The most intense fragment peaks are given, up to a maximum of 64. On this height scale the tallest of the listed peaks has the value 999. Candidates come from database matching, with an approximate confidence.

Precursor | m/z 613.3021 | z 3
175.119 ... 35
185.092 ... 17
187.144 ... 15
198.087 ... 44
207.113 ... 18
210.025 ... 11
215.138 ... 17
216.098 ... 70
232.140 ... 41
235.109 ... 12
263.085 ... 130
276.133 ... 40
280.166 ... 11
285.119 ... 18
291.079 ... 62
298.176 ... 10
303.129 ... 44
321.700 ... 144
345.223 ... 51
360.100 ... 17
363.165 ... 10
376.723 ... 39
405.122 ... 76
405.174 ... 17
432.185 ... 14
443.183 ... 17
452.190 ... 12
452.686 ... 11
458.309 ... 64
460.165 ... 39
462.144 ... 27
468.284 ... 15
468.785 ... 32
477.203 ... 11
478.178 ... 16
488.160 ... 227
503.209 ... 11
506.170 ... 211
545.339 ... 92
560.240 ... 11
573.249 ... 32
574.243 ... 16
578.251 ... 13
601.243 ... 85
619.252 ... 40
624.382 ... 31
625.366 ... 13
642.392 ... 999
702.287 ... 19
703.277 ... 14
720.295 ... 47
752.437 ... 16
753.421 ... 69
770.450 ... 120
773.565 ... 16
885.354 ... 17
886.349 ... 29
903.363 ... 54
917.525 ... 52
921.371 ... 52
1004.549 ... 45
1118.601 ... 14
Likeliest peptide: C[Pyro-carbamidomethyl]FNTLTNSFQPSLLGR, 75%
Peak annotations:
  175.119 y(1)+
  185.092 internal-PS
  187.144 internal-TL-CO
  198.087 internal-NT-H2O
  207.113 internal-SF-CO
  215.138 internal-TL
  216.098 internal-NT
  232.140 y(2)+
  235.109 internal-SF
  263.085 a(2)+
  276.133 internal-FQ
  280.166 internal-PSL-H2O
  285.119 internal-TNS-H2O
  291.079 b(2)+
  298.176 internal-PSL
  303.129 internal-TNS
  321.700 y(6)++
  345.223 y(3)+
  363.165 internal-FNT
  376.723 y(7)-H2O++
  405.122 b(3)+
  458.309 y(4)+
  468.284 internal-PSLLG
  478.178 a(4)+
  488.160 b(4)-H2O+
  506.170 b(4)+
  545.339 y(5)+
  601.243 b(5)-H2O+
  619.252 b(5)+
  624.382 y(6)-H2O+
  625.366 y(6)-NH3+
  642.392 y(6)+
  702.287 b(6)-H2O+
  703.277 b(6)-NH3+
  720.295 b(6)+
  752.437 y(7)-H2O+
  753.421 y(7)-NH3+
  770.450 y(7)+
  903.363 b(8)-H2O+
  917.525 y(8)+
  921.371 b(8)+
  1004.549 y(9)+
  1118.601 y(10)+

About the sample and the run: The sample was obtained from Homo sapiens. Conditions of this sample: strain: HEK-293T; material: cells. The protease here was trypsin. Spectra were recorded on Q Exactive using HCD fragmentation.